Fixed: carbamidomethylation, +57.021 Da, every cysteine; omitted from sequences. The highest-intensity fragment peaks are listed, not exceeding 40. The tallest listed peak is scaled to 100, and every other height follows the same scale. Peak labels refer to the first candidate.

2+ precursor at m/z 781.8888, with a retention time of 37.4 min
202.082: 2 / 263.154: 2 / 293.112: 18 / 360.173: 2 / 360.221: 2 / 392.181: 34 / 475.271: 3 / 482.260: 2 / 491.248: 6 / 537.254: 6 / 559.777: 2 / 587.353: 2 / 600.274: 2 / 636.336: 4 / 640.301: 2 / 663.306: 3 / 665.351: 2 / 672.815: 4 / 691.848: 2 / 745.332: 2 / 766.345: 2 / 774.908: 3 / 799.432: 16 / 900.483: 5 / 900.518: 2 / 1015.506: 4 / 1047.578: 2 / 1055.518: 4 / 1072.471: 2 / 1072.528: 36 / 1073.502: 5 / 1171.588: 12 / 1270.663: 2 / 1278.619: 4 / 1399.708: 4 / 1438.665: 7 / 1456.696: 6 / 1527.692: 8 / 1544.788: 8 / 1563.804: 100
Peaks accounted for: 587.35 y5+, 799.43 y7+, 900.48 y8+, 1015.51 y9+, 1072.53 y10+, 1171.59 y11+, 1270.66 y12+, 1399.71 y13+, 293.11 b2+, 392.18 b3+, 491.25 b4+, 663.31 b6+, 1055.52 y10-NH3+, 691.85 y13-NH3++
Likeliest peptide: YEVVGDTPDLDIAR
Probability: 99%
Lower-ranked matches: -
Chemical formula: C68H107N17O25
Calculated mass: 1561.7624 Da
Mass error: +0.4 ppm
Intensity explained: 44%
Protein match: Beta/gamma crystallin family protein (CCNA_01076, A0A0H3C6F3)
Residues: 138-151
Species: Caulobacter vibrioides

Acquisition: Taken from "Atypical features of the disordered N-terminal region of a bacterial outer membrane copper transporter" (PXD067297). Taxonomy: Caulobacter vibrioides NA1000. Conditions of this sample: strain: NA1000; medium: PYE. The sample was digested using trypsin. Spectra were acquired on timsTOF Pro.